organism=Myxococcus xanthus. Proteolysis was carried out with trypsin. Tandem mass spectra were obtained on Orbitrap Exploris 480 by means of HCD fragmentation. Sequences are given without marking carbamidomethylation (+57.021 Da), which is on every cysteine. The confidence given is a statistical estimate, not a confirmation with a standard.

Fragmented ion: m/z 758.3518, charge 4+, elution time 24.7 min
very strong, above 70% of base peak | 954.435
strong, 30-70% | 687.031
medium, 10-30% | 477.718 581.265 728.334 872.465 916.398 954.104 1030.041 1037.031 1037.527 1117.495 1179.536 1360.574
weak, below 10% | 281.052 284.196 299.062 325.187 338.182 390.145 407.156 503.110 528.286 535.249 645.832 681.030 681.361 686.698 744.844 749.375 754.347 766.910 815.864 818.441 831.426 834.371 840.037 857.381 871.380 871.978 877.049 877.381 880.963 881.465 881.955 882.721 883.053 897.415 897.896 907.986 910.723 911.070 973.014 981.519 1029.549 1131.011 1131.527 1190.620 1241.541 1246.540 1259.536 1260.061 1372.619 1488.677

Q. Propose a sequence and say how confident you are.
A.
1) AVITQCPHCFNTIKNEYPEFGGEYR | very high, 99%

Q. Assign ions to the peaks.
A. 338.182 y2; 581.265 y5; 728.334 y6; 857.381 y7; 954.435 y8; 477.718 y8(2+); 1117.495 y9; 1246.540 y10; 1360.574 y11; 1488.677 y12; 744.844 y12(2+); 1131.011 y18(2+); 754.347 y18(3+); 1179.536 y19(2+); 1259.536 y20(2+); 840.037 y20(3+); 882.721 y21(3+); 916.398 y22(3+); 954.104 y23(3+); 284.196 b3; 390.145 int(TQC); 407.156 int(NEY); 535.249 int(KNEY); 883.053 y21(3+) M+1

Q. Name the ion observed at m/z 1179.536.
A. m/z 1179.536 is labelled y19(2+), which refers to the last 19 residues (PHCFNTIKNEYPEFGGEYR), charge 2+.

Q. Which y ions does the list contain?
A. y2, y5, y6, y7, y8, y9, y10, y11, y12, y18, y19, y20, y21, y22 and y23.

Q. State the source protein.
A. (Fe-S)-binding protein (BHS09_01395, A0AAE6KQ93), residues 520 to 544; the same sequence is also encoded elsewhere (other genes: 1).

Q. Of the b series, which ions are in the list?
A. b3.